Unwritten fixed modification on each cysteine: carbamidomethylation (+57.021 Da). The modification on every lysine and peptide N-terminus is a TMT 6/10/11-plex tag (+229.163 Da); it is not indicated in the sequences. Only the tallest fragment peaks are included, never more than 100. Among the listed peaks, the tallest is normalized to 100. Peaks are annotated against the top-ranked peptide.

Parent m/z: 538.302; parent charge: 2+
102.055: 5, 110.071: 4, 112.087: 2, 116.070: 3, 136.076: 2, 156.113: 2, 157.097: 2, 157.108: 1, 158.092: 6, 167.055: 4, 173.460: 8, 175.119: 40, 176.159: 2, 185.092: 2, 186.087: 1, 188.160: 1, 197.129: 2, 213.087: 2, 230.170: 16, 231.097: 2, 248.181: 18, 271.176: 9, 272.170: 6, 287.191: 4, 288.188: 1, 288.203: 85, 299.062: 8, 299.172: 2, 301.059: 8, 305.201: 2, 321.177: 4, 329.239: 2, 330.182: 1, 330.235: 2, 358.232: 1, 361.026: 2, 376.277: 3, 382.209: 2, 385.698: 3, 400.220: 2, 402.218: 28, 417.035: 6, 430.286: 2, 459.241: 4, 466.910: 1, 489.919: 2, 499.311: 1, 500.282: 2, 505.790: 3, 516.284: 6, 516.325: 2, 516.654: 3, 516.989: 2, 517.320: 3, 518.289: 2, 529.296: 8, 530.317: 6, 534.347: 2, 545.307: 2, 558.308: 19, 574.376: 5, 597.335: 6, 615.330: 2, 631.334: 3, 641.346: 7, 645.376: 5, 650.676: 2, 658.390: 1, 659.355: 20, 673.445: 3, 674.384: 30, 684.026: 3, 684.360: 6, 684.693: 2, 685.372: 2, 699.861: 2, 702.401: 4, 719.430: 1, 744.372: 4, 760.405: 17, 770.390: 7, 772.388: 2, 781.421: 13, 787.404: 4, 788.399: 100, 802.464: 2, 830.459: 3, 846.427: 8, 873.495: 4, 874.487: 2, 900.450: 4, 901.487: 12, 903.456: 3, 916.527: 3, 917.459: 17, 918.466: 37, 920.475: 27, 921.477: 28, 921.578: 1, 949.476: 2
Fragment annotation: 175.119 [y1 +R]; 288.203 [y2 +I]; 518.289 [y4 +TE]; 674.384 [y6 +GV]; 287.191 [b1 +G]; 402.218 [b2 +D]; 459.241 [b3 +G]; 558.308 [b4 +V]; 659.355 [b5 +T]; 788.399 [b6 +E]; 901.487 [b7 +I]; 157.108 [y1-H2O]; 158.092 [y1-NH3]; 271.176 [y2-NH3]; 400.220 [y3-NH3]; 500.282 [y4-H2O]; 772.388 [y7-NH3]; 641.346 [b5-H2O]; 770.390 [b6-H2O]; 530.317 [a4]; 760.405 [a6]; 529.296 [precursor-H2O++]; 157.097 [int. GV]; 213.087 [int. TE-H2O]; 231.097 [int. TE]; 102.055 [imm E]; 112.087 [imm R-NH3]; 230.170 [tag ion]
Match: GDGVTEIR
Confidence: confident
Modifications: only the fixed ones
Calculated mass: 1074.5872 Da
From protein: Trafficking protein particle complex subunit 3 (TRAPPC3, O43617)
Position in protein: 157-164
Taxon: Homo sapiens
Precursor neutral mass: 1074.589 Da
Residues the ladder does not order: none

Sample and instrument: Biological source: Homo sapiens. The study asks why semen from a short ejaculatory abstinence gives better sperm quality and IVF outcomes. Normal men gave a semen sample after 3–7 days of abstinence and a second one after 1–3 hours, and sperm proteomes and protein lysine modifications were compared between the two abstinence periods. Proteins were proteolysed with trypsin. Which instrument and fragmentation? Orbitrap Fusion and HCD.